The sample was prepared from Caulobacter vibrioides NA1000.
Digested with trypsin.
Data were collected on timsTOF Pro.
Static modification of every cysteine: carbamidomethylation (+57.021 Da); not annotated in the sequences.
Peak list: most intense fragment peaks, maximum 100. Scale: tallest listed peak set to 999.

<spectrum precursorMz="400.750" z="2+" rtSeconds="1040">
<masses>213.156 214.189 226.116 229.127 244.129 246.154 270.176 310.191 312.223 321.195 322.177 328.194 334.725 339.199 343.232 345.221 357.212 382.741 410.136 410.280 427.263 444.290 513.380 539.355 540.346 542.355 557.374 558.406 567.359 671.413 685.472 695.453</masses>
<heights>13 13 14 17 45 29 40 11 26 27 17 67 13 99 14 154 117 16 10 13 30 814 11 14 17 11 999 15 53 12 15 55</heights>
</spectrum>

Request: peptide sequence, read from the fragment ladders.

Precursor m/z 400.750, charge 2+, neutral mass 799.485 Da.

Here is the y series, read from the C-terminus and starting from water plus a proton (19.018):
y2 246.154: +227.136 = tentatively A + R, or L/I + N, or Q + V, order unknown
y3 345.221: +99.067 = V
y4 444.290: +99.069 = V
y5 557.374: +113.084 = L/I
y6 685.472: +128.098 = K
Difference between MH+ and the last y ion: 115.02 = D

Stepping through the b ions from the N-terminus, beginning from a proton (1.007):
b2 244.129: +243.122 = tentatively D + K, or R + S, order unknown
b3 357.212: +113.083 = L/I

These steps get as far as DKLVV[227.136], leaving the gaps open. I and L are not distinguished.

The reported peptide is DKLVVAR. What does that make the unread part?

Gap 227.136 -> AR (227.138)
Calculated mass 799.492 Da; observed 799.485 Da.

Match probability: 99%
Fragment matches:
226.116 → b2-H2O+
229.127 → y2-NH3+
244.129 → b2+
246.154 → y2+
328.194 → y3-NH3+
334.725 → y6-NH3++
339.199 → b3-H2O+
343.232 → y6++
345.221 → y3+
357.212 → b3+
427.263 → y4-NH3+
444.290 → y4+
540.346 → y5-NH3+
557.374 → y5+
685.472 → y6+